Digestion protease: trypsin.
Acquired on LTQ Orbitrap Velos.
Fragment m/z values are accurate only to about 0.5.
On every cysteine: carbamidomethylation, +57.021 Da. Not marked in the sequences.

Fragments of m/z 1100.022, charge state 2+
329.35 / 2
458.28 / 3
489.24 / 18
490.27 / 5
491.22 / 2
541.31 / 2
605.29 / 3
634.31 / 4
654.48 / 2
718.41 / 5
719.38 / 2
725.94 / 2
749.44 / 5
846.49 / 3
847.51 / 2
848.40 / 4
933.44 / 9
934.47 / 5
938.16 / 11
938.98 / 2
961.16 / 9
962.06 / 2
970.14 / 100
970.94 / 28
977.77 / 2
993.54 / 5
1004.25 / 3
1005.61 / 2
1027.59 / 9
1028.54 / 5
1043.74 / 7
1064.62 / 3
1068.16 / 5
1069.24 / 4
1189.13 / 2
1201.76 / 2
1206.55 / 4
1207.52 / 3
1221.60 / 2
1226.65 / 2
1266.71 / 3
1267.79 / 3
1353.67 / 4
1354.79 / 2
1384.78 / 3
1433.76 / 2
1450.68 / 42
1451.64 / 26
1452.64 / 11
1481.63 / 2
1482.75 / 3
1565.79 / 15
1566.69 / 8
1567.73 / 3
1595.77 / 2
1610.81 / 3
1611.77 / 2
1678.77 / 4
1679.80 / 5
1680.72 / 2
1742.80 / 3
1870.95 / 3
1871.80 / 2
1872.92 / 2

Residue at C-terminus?
R (arginine).

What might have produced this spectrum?
LFPYLDPFDSASQLM(+15.99)EPGR - 0.99

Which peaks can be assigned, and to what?
458.28: y4
605.29: y5
634.31: b5
718.41: y6
719.38: y6 M+1
749.44: b6
933.44: y8
934.47: y8 M+1
961.16: y17-H2O++
970.14: y17++
993.54: b8
1043.74: y18++
1206.55: y11
1207.52: y11 M+1
1266.71: b11
1450.68: y13
1451.64: y13 M+1
1481.63: b13
1565.79: y14
1566.69: y14 M+1
1678.77: y15
1679.80: y15 M+1
1870.95: b16
1871.80: b16 M+1

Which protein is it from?
Iduronate 2-sulfatase (IDS, P22304), residues 377 to 395.

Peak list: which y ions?
y4, y5, y6, y8, y11, y13, y14, y15, y17 and y18.

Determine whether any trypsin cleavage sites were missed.
Count: 0.